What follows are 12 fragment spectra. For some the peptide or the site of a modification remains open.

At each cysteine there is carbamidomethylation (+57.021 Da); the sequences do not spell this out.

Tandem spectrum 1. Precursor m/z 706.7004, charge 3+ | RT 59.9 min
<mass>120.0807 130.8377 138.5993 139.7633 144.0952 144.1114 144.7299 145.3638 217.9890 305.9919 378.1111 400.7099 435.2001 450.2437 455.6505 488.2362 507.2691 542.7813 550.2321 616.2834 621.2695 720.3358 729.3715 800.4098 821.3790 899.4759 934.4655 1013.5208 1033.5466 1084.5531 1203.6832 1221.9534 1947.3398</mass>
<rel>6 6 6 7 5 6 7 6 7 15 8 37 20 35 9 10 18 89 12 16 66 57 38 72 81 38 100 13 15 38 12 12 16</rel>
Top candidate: RQMAEIAVNAVLTVADMER via the M+1 peak
Certainty: fairly high
Elemental formula: C88H153N27O29S2
Monoisotopic mass: 2116.0769 Da
Explained peaks: 400.71 (b7++), 435.20 (y3), 450.24 (b8++), 507.27 (b9++), 542.78 (b10++), 550.23 (y4), 616.28 (b5), 621.27 (y5), 720.34 (y6), 729.37 (b6), 800.41 (b7), 821.38 (y7), 899.48 (b8), 934.47 (y8), 1013.52 (b9), 1033.55 (y9), 1084.55 (b10)

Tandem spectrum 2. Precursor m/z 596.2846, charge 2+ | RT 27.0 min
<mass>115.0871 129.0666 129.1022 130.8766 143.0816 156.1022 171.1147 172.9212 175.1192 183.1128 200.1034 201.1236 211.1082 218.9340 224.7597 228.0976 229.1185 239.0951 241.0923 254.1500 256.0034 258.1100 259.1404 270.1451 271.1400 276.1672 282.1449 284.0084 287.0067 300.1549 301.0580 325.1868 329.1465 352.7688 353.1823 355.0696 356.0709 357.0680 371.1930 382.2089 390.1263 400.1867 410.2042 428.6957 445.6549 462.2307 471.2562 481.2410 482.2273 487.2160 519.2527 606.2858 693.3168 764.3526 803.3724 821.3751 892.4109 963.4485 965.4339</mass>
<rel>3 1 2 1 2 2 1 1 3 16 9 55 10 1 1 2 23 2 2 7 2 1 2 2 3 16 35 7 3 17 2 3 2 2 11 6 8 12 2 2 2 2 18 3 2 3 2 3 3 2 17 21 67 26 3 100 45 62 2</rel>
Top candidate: EVAAGASSGGETR
Certainty: high
Elemental formula: C46H78N16O21
Monoisotopic mass: 1190.5527 Da
Error: +1.6 ppm
Explained peaks: 115.09 (internal-AA-CO), 129.07 (internal-AG), 143.08 (internal-AA), 171.11 (internal-VA), 175.12 (y1), 200.10 (internal-AAG), 201.12 (a2), 211.11 (b2-H2O), 229.12 (b2), 259.14 (y2-NH3), 271.14 (internal-AAGA), 276.17 (y2), 282.14 (b3-H2O), 300.15 (b3), 353.18 (b4-H2O), 371.19 (b4), 410.20 (b5-H2O), 462.23 (y4), 481.24 (b6-H2O), 482.23 (y11++), 519.25 (y5), 606.29 (y6), 693.32 (y7), 764.35 (y8), 803.37 (y9-H2O), 821.38 (y9), 892.41 (y10), 963.45 (y11)

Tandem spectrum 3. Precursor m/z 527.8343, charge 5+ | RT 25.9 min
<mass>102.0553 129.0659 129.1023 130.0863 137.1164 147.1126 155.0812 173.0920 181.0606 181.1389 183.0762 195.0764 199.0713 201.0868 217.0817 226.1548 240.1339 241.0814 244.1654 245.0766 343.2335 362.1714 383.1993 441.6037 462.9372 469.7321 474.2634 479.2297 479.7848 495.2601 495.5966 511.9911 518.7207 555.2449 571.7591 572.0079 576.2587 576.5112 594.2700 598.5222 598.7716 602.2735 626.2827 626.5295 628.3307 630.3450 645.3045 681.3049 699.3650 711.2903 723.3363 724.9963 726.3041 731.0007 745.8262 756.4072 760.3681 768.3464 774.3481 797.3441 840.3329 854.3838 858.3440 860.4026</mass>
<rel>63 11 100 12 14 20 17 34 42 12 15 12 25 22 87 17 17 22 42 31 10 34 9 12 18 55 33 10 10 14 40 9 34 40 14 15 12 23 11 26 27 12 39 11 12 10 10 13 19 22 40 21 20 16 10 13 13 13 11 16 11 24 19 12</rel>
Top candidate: DEAEEEKGEKEEEDKDDEEKPK
Certainty: fairly high
Elemental formula: C106H167N27O51
Monoisotopic mass: 2634.1304 Da
Error: +1.8 ppm
Explained peaks: 102.06 (imm. E), 129.10 (y1-H2O), 130.09 (y1-NH3), 147.11 (y1), 217.08 (a2), 226.15 (y2-H2O), 244.17 (y2), 245.08 (b2), 602.27 (y15+++), 630.35 (y5), 681.30 (y11++), 731.00 (y18+++), 745.83 (y12++), 860.40 (y7)

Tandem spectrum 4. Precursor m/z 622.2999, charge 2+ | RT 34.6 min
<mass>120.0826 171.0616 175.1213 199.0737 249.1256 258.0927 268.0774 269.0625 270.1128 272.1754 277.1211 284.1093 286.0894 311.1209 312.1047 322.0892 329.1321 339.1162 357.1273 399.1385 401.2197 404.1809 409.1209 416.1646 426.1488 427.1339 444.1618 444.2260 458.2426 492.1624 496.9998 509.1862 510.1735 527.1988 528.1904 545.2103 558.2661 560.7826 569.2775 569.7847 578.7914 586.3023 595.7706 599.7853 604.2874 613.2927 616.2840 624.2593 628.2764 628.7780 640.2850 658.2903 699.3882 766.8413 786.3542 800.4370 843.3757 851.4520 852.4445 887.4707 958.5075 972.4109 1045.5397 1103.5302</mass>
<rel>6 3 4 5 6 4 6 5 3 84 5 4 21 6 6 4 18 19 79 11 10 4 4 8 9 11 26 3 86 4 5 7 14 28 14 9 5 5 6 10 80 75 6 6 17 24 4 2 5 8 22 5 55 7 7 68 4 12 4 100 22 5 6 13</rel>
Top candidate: [+42.0106]-GEGASTLQGEPR
Certainty: high
Elemental formula: C50H82N16O21
Monoisotopic mass: 1242.5840 Da
Error: +1.0 ppm
Explained peaks: 175.12 (y1), 272.18 (y2), 401.22 (y3), 458.24 (y4), 569.28 (y5-NH3), 586.30 (y5), 699.39 (y6), 800.44 (y7), 887.47 (y8), 958.51 (y9)

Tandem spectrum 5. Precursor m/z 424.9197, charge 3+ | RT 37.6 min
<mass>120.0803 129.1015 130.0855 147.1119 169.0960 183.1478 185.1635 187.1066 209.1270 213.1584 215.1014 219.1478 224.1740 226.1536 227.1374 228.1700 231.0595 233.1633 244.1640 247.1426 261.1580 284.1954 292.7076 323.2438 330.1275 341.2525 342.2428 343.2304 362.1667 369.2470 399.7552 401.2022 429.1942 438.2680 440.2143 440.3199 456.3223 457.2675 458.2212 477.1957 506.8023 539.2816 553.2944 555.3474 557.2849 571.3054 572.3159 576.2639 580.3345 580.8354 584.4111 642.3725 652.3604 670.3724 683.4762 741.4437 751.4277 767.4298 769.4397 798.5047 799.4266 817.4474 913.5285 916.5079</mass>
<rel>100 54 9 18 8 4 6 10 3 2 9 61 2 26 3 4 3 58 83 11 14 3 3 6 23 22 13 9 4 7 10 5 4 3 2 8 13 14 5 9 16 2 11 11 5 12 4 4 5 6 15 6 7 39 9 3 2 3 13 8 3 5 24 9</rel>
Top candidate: IFVDDVKLVPK
Certainty: high
Elemental formula: C61H101N13O16
Monoisotopic mass: 1271.7489 Da
Error: -9.1 ppm
Explained peaks: 120.08 (imm. F), 129.10 (y1-H2O), 130.09 (y1-NH3), 147.11 (y1), 185.16 (internal-LV-CO), 187.11 (internal-VD-CO), 213.16 (internal-LV), 215.10 (internal-VD), 219.15 (internal-FV-CO), 226.15 (y2-H2O), 227.14 (y2-NH3), 228.17 (internal-VK), 231.06 (internal-DD), 233.16 (a2), 244.16 (y2), 247.14 (internal-FV), 261.16 (b2), 284.20 (y5-NH3++), 292.71 (y5++), 330.13 (internal-VDD), 341.25 (internal-VKL), 342.24 (y6++), 343.23 (y3), 362.17 (internal-FVD), 399.76 (y7++), 429.19 (internal-VDDV), 440.32 (internal-VKLV), 457.27 (y8++), 458.22 (internal-DDVK), 477.20 (internal-FVDD), 506.80 (y9++), 580.33 (y10++), 580.84 (y10++ iso1), 584.41 (y5), 683.48 (y6), 798.50 (y7), 799.43 (b7-H2O), 817.45 (b7), 913.53 (y8)

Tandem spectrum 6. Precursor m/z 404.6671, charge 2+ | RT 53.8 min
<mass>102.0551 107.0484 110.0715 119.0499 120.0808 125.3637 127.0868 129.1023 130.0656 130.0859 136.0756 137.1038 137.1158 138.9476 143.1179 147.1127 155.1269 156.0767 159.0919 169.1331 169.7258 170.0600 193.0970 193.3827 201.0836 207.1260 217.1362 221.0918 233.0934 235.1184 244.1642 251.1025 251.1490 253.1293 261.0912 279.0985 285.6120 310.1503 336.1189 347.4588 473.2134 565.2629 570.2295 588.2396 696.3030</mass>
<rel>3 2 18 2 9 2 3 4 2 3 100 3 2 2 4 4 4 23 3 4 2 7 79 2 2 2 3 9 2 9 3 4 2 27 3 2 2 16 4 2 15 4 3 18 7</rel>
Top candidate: GYDYGPH
Certainty: high
Elemental formula: C37H45N9O12
Monoisotopic mass: 807.3188 Da
Error: +1.1 ppm
Explained peaks: 110.07 (imm. H), 136.08 (imm. Y), 156.08 (y1), 193.10 (a2), 221.09 (b2), 235.12 (y2-H2O), 251.10 (internal-YD-CO), 253.13 (y2), 279.10 (internal-YD), 310.15 (y3), 336.12 (b3), 473.21 (y4), 570.23 (y5-H2O), 588.24 (y5)

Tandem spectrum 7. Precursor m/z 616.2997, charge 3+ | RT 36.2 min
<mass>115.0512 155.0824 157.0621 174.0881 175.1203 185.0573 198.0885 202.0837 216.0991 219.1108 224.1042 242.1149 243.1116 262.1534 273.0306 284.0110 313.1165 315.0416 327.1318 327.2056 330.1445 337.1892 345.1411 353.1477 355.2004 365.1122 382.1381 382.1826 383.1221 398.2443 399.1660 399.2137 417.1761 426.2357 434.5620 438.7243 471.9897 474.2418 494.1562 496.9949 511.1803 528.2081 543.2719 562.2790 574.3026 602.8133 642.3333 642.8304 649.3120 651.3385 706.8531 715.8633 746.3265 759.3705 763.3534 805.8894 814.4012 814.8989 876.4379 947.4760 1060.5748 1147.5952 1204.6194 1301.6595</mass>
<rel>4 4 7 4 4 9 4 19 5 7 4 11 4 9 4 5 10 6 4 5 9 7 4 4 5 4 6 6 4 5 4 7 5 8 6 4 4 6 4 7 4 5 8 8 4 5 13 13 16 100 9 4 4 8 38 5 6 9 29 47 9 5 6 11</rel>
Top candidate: SNQSEPGSIALNSYHSR
Certainty: high
Elemental formula: C76H119N25O29
Monoisotopic mass: 1845.8606 Da
Error: +9.0 ppm
Explained peaks: 155.08 (internal-PG), 174.09 (a2), 175.12 (y1), 185.06 (b2-NH3), 198.09 (internal-QS-H2O), 202.08 (b2), 216.10 (internal-QS), 224.10 (internal-PGS-H2O), 242.11 (internal-PGS), 243.11 (internal-NQ), 262.15 (y2), 313.12 (b3-NH3), 327.13 (internal-QSE-H2O), 330.14 (b3), 345.14 (internal-QSE), 355.20 (internal-PGSI), 382.18 (y6++), 399.17 (b4-H2O), 399.21 (y3), 417.18 (b4), 426.24 (internal-PGSIA), 438.72 (y7++), 474.24 (y8++), 528.21 (b5-H2O), 562.28 (y4), 574.30 (y10++), 602.81 (y11++), 642.33 (y12-H2O++), 642.83 (y12-NH3++), 649.31 (y5), 651.34 (y12++), 706.85 (y13-H2O++), 715.86 (y13++), 746.33 (y6-NH3), 759.37 (y14++), 763.35 (y6), 814.40 (y15-H2O++), 814.90 (y15-NH3++), 876.44 (y7), 947.48 (y8), 1147.60 (y10), 1204.62 (y11), 1301.66 (y12)

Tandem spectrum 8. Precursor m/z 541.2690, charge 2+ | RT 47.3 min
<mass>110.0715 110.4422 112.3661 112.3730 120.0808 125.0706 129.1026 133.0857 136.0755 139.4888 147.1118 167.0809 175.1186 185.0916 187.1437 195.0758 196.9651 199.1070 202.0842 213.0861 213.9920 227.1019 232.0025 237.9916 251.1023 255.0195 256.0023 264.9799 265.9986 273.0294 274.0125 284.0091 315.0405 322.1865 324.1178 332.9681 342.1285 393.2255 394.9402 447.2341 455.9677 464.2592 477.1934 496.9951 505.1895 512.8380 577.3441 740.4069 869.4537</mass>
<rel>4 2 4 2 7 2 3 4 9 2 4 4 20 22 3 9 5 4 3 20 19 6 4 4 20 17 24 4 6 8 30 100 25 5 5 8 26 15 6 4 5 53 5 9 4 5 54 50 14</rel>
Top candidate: DPEYLAAFR
Certainty: high
Elemental formula: C50H72N12O15
Monoisotopic mass: 1080.5240 Da
Error: -0.5 ppm
Explained peaks: 120.08 (imm. F), 136.08 (imm. Y), 175.12 (y1), 185.09 (a2), 195.08 (b2-H2O), 199.11 (internal-PE-CO), 213.09 (b2), 227.10 (internal-PE), 322.19 (y2), 324.12 (b3-H2O), 342.13 (b3), 393.23 (y3), 447.23 (y4-NH3), 464.26 (y4), 477.19 (a4), 505.19 (b4), 577.34 (y5), 740.41 (y6), 869.45 (y7)

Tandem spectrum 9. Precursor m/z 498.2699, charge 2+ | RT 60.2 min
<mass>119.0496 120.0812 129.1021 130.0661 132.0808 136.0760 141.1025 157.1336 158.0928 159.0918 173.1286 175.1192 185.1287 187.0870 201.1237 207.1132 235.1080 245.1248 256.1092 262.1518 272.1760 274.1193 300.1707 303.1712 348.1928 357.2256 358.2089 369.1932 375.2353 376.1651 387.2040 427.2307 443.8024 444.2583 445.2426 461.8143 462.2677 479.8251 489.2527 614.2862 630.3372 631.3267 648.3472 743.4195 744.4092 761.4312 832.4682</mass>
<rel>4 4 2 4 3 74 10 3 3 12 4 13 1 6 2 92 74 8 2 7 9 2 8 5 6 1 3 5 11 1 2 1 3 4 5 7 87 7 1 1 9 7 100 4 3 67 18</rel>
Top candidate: YALWSLSR
Certainty: high
Elemental formula: C47H70N12O12
Monoisotopic mass: 994.5236 Da
Error: +1.6 ppm
Explained peaks: 136.08 (imm. Y), 157.13 (internal-AL-CO), 158.09 (y1-NH3), 159.09 (imm. W), 173.13 (internal-SL-CO), 175.12 (y1), 185.13 (internal-AL), 201.12 (internal-SL), 207.11 (a2), 235.11 (b2), 245.12 (y2-NH3), 256.11 (internal-WS-H2O), 262.15 (y2), 272.18 (internal-LW-CO), 274.12 (internal-WS), 300.17 (internal-LW), 348.19 (b3), 357.23 (y3-H2O), 358.21 (y3-NH3), 369.19 (internal-LWS-H2O), 375.24 (y3), 387.20 (internal-LWS), 444.26 (y4-H2O), 445.24 (y4-NH3), 462.27 (y4), 630.34 (y5-H2O), 631.33 (y5-NH3), 648.35 (y5), 743.42 (y6-H2O), 744.41 (y6-NH3), 761.43 (y6), 832.47 (y7)

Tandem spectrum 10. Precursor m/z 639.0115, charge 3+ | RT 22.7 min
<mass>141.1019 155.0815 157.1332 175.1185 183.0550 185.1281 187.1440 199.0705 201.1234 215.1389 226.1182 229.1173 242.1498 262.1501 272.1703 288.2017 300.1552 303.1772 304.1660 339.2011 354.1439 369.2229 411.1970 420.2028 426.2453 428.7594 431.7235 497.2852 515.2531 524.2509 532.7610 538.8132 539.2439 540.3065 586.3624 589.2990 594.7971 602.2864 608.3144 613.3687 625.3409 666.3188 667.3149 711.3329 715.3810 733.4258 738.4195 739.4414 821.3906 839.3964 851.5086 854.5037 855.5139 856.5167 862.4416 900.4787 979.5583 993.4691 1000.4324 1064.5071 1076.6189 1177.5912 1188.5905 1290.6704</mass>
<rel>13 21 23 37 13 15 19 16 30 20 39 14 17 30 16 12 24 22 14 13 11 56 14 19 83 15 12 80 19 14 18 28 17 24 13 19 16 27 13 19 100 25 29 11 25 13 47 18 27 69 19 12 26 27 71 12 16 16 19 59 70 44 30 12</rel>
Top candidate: PGAGQQQATPGALLQAGPPR
Certainty: high
Elemental formula: C82H135N27O26
Monoisotopic mass: 1914.0072 Da
Error: +2.9 ppm
Explained peaks: 155.08 (b2), 157.13 (internal-AL-CO), 175.12 (y1), 185.13 (internal-AL), 226.12 (b3), 242.15 (internal-LQ), 272.17 (y2), 339.20 (internal-PGAL), 369.22 (y3), 411.20 (b5), 426.25 (y4), 497.29 (y5), 538.81 (y11++), 608.31 (y6-NH3), 625.34 (y6), 667.31 (b7), 738.42 (y7), 821.39 (b9-H2O), 839.40 (b9), 851.51 (y8), 900.48 (y19-H2O++), 979.56 (y10), 993.47 (b11), 1064.51 (b12), 1076.62 (y11), 1177.59 (b13), 1290.67 (b14)

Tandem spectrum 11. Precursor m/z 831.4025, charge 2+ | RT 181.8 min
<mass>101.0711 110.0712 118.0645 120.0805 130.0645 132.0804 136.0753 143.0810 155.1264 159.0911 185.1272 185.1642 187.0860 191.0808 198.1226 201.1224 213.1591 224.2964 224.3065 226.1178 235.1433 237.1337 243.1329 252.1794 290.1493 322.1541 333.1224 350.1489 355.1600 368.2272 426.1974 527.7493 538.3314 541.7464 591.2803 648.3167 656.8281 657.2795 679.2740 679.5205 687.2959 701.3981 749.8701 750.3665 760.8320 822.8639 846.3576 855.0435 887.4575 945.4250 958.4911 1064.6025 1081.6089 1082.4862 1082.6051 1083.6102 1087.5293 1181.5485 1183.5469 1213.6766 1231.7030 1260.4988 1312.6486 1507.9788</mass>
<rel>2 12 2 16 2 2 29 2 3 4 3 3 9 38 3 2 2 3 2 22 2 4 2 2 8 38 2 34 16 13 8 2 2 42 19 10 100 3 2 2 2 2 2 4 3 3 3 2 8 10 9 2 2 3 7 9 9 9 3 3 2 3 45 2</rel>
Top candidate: YWPQEAGEYAVHVL
Certainty: high
Elemental formula: C79H108N18O22
Monoisotopic mass: 1660.7886 Da
Error: +1.1 ppm
Explained peaks: 101.07 (imm. Q), 110.07 (imm. H), 136.08 (imm. Y), 159.09 (imm. W), 198.12 (internal-PQ-CO), 213.16 (y2-H2O), 226.12 (internal-PQ), 237.13 (internal-VH), 322.15 (a2), 350.15 (b2), 355.16 (internal-PQE), 368.23 (y3), 426.20 (internal-PQEA), 538.33 (y5), 648.32 (y12-NH3++), 656.83 (y12++), 701.40 (y6), 749.87 (y13++), 887.46 (y8), 958.49 (y9), 1087.53 (y10), 1312.65 (y12)

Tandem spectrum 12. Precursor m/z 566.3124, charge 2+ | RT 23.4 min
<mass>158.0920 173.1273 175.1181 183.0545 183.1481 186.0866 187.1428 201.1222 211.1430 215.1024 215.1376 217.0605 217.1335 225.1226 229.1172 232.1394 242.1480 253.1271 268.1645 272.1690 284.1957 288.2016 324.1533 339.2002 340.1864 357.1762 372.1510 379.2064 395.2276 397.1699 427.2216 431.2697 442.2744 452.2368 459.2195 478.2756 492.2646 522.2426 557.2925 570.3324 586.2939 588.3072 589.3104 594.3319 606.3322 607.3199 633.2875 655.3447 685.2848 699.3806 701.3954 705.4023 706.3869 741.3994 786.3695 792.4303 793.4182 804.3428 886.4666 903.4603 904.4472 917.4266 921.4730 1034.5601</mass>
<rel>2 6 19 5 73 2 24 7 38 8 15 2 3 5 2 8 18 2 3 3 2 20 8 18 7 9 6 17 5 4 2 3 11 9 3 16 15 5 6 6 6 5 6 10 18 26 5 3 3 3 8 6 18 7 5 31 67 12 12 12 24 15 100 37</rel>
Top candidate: PLQSVQ[+0.9840]VFGR
Certainty: medium
Also possible: PLQ[+0.9840]SVQVFGR (very low)
Same sequence; the site is what is uncertain.
Explained peaks, taking the likeliest candidate: 158.09 (y1-NH3), 175.12 (y1), 183.15 (a2), 201.12 (internal-VQ[+0.9840]-CO), 211.14 (b2), 229.12 (internal-VQ[+0.9840]), 232.14 (y2), 242.15 (internal-LQ), 339.20 (b3), 379.21 (y3), 452.24 (y8-H2O++), 478.28 (y4), 607.32 (y5), 706.39 (y6), 793.42 (y7), 903.46 (y8-H2O), 904.45 (y8-NH3), 921.47 (y8), 1034.56 (y9)

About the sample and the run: Material from Homo sapiens was analysed. Method used for fragmentation: HCD.